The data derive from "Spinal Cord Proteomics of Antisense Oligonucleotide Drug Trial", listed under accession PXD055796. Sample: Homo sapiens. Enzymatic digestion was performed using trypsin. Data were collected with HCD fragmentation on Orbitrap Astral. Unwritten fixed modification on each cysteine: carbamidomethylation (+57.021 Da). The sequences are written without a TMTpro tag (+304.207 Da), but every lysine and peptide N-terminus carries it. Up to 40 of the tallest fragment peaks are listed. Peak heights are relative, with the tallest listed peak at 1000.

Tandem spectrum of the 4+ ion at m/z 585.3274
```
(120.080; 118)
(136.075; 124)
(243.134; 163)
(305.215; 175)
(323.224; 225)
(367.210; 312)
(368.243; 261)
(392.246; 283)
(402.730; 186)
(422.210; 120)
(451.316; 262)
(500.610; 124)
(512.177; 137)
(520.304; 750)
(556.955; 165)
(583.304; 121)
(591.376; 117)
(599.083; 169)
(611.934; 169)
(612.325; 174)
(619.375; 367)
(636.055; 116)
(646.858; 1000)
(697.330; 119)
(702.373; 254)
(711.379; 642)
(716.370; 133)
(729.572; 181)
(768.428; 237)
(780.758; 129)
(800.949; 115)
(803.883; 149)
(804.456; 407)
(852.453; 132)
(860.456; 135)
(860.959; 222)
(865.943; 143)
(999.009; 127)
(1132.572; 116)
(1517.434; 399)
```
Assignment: SQVNALEGELEEQRK (almost certain)
Modifications: only the fixed ones
Molecular formula: C87[13C]14H170N24[15N]4O34
Share of listed intensity explained: 54%
Backbone bonds with an ion: 8 of 14
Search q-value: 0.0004
Precursor neutral mass: 2337.280 Da
What each peak is:
451.316 → y1
368.243 → y3^2
646.858 → y8^2
711.379 → y9^2
860.456 → y12^2
392.246 → b1
520.304 → b2
619.375 → b3
804.456 → b5
702.373 → y9-H2O^2
591.376 → a3
243.134 → int LE
305.215 → intact tag
860.959 → y12^2 M+1